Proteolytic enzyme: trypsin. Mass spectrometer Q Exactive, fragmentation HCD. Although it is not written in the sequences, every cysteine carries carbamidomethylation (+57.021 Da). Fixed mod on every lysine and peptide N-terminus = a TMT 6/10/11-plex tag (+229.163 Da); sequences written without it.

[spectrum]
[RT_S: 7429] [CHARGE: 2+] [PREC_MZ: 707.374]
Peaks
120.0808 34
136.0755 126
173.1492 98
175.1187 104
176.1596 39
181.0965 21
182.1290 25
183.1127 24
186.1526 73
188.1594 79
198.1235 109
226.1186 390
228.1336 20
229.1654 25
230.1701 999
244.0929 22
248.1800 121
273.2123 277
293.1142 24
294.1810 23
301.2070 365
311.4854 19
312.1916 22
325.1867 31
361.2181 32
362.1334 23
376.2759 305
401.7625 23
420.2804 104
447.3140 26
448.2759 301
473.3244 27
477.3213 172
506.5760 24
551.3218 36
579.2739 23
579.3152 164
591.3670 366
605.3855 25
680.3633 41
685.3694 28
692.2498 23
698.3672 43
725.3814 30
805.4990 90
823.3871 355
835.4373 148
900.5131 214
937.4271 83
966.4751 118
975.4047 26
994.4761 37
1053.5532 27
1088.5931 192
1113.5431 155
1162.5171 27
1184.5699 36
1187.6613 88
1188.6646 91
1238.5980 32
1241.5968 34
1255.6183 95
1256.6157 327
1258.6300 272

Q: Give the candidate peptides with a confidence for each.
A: AFMEDNTK
Match confidence: 99%
Other contenders: n/a

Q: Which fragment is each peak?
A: imm. F at 120.0808 | whole tag at 230.1701 | a1 at 273.2123 | b1 at 301.2070 | y1 at 376.2759 | a2 at 420.2804 | b2 at 448.2759 | y2 at 477.3213 | a3 at 551.3218 | b3 at 579.3152 | y3 at 591.3670 | precursor-18^2+ at 698.3672 | b5 at 823.3871 | y5 at 835.4373 | b6 at 937.4271 | y6 at 966.4751 | y7 at 1113.5431

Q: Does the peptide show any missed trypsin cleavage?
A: No.